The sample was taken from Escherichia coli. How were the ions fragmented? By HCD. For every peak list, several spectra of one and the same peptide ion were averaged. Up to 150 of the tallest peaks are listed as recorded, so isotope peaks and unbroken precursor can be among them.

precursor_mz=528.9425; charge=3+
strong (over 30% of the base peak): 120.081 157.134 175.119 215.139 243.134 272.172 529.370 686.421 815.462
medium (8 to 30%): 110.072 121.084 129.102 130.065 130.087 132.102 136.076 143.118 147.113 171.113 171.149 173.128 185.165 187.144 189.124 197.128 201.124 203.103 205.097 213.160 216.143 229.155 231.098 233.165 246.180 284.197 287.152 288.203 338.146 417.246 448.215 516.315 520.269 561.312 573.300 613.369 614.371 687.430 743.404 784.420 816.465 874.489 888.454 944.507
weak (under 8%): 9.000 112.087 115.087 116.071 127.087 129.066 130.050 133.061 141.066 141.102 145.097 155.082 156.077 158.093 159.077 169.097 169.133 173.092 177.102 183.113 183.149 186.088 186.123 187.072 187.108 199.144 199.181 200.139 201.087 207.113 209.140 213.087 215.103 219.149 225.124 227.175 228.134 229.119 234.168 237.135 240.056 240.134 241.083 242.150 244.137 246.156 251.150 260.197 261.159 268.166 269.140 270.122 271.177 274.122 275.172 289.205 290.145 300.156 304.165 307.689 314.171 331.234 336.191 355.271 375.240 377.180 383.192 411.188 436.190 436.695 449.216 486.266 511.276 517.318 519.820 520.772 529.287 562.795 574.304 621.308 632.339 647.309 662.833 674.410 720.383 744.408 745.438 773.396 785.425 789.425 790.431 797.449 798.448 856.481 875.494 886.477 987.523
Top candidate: FLAEHVQQALASDR, probability 0.99
Mods: none
Calculated mass: 1583.8056 Da
Matched intensity: 16%
Bonds covered: 9 of 13
Labelled peaks: imm F 120.081 | y1 175.119 | a2 233.165 | imm H 110.072 | y4 448.215 | y8 888.454 | imm F 13C 121.084 | y3 377.180 | y6 632.339 | y12(2+) 662.833 | y10(2+) 562.795 | b2 261.159 | y9 987.523 | y1-NH3 158.093 | imm R-NH3 112.087 | y2 290.145 | y4 13C 449.216 | a2 13C 234.168